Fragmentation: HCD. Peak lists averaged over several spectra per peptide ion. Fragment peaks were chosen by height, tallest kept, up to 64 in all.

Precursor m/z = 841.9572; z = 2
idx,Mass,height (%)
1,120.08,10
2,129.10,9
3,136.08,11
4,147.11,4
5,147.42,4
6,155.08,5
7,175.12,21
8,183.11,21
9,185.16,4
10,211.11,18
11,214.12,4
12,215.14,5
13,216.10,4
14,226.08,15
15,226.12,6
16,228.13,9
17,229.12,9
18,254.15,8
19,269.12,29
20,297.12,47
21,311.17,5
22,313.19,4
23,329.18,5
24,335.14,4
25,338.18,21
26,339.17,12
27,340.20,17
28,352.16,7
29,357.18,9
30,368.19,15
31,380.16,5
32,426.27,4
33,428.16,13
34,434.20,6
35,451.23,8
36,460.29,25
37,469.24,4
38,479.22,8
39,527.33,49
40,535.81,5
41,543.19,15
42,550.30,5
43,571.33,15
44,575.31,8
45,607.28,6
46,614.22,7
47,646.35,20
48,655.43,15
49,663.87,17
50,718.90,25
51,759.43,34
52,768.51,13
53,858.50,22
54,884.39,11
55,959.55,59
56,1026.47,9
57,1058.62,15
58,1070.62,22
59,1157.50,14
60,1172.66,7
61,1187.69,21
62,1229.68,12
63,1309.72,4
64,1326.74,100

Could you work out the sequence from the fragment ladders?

Precursor (2+) at m/z 841.9572: neutral mass 1681.900 Da.

y series, read from the C-terminus, starting from water plus a proton (19.018):
y1 175.12: +156.10 = R
y? 460.29: +285.17 = an unread stretch
y? 575.31: +115.02 = D
y? 646.35: +71.04 = A
y? 759.43: +113.08 = L/I
y? 858.50: +99.07 = V
y? 959.55: +101.05 = T
y? 1058.62: +99.07 = V
y? 1172.66: +114.04 = N
y? 1229.68: +57.02 = G
y? 1326.74: +97.06 = P
Subtracting the last y ion from MH+: 356.17 = an unread stretch

Series: b; read from: N-terminus; start: a proton (1.007):
b2 229.12: +228.11 = a gap that may be D + L/I, or E + V, or M + P (this step gives no order)
b3 357.18: +128.06 = Q

The steps fix [228.11]QPGNVTVLAD[285.17]R, where a mass stands for residues that they leave open. Leu and Ile weigh the same, so both are written L.

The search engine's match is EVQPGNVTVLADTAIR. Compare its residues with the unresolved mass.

- EV: calculated 228.111, observed 228.11
- TAI: calculated 285.169, observed 285.17
The peptide's calculated mass is 1681.900 Da.

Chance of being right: 99%
Fragment matches: 155.08: int. PG, 175.12: y1+, 211.11: b2-H2O+, 214.12: int. NV, 226.12: int. QP, 228.13: int. VQ, 229.12: b2+, 269.12: int. PGN, 329.18: a3+, 339.17: b3-H2O+, 357.18: b3+, 368.19: int. PGNV, 460.29: y4+, 469.24: int. PGNVT, 575.31: y5+, 607.28: b6-H2O+, 646.35: y6+, 663.87: y13++, 718.90: y14-H2O++, 759.43: y7+, 858.50: y8+, 959.55: y9+, 1058.62: y10+, 1172.66: y11+, 1229.68: y12+, 1309.72: y13-NH3+, 1326.74: y13+